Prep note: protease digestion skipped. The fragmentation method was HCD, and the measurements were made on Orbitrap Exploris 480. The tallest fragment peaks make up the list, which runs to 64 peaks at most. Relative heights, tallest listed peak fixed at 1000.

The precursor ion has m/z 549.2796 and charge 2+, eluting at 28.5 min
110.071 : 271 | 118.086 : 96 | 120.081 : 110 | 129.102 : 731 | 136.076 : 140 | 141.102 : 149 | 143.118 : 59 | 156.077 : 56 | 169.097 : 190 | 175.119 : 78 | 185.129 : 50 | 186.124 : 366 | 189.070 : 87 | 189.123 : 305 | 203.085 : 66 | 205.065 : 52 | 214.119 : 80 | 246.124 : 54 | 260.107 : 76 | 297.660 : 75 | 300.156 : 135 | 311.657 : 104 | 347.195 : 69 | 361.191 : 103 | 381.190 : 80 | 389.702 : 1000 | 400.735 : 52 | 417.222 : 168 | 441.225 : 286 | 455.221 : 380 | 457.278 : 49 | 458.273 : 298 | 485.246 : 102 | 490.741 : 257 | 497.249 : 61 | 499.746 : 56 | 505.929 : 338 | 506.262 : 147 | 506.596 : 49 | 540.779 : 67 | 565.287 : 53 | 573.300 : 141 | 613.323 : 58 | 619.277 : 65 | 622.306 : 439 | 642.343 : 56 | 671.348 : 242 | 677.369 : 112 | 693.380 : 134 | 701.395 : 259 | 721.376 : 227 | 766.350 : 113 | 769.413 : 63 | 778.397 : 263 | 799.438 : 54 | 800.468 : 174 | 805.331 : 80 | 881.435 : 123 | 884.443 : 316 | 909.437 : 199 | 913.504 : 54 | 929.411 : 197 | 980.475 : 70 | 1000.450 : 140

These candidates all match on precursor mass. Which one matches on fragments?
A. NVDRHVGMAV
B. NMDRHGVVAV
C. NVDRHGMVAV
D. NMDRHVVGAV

It's A: NVDRHVGMAV.

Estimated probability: 0.99
Fragment assignments:
m/z 110.07: immonium H
m/z 118.09: y1+
m/z 186.12: a2+
m/z 189.07: int GM
m/z 189.12: y2+
m/z 203.09: int MA
m/z 214.12: b2+
m/z 260.11: int GMA
m/z 311.66: b5++
m/z 361.19: b6++
m/z 381.19: b7-NH3++
m/z 389.70: b7++
m/z 455.22: b8++
m/z 485.25: b4+
m/z 490.74: b9++
m/z 622.31: b5+
m/z 693.38: a6+
m/z 721.38: b6+
m/z 769.41: y7+
m/z 778.40: b7+
m/z 884.44: y8+
m/z 909.44: b8+
m/z 980.48: b9+